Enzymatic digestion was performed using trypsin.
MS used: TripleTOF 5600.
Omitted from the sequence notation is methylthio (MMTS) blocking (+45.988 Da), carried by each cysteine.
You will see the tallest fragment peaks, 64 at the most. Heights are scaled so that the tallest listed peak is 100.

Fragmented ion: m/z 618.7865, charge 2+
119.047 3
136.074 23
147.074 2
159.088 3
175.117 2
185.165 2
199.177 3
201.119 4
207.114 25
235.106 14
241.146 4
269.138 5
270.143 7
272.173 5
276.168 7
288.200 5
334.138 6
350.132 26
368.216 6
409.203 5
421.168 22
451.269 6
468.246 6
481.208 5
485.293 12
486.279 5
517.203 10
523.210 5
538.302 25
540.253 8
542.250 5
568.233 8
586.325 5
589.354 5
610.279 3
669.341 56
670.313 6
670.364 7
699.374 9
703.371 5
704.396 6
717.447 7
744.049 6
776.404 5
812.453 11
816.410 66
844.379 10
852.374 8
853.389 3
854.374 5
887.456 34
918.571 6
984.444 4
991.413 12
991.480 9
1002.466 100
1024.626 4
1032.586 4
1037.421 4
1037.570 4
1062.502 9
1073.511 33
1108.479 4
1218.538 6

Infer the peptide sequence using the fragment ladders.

The precursor has m/z 618.7865 and charge 2+, which gives a neutral mass of 1235.558 Da.

y ladder, starting at 19.018 for water plus a proton, read from the C-terminus:
y1 175.117: +156.099 = R
y2 288.200: +113.083 = L/I
y3 451.269: +163.069 = Y
y4 538.302: +87.033 = S
y5 669.341: +131.039 = M
y6 816.410: +147.069 = F
y7 887.456: +71.046 = A
y8 1002.466: +115.010 = D
y9 1073.511: +71.045 = A
MH+ - last y ion: 163.05 = Y

b series, N-terminal end first, starting from the mass of a proton (1.007):
b2 235.106: +234.099 = a gap that could be A + Y, or F + S, or H + P
b3 350.132: +115.026 = D
b4 421.168: +71.036 = A
b5 568.233: +147.065 = F

The peptide in the match is YADAFMSYLR, at 1235.564 Da by calculation. The masses do not tell L from I, so that choice is not read from the ladders.

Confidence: 0.99
Interpreted peaks: 175.117 (y1), 288.200 (y2), 451.269 (y3), 538.302 (y4), 669.341 (y5), 816.410 (y6), 887.456 (y7), 1002.466 (y8), 1073.511 (y9), 235.106 (b2), 350.132 (b3), 421.168 (b4), 568.233 (b5), 1062.502 (b9), 984.444 (y8-H2O), 207.114 (a2), 540.253 (a5), 610.279 (precursor-NH3 2+), 334.138 (int(DAF)), 136.074 (imm. Y)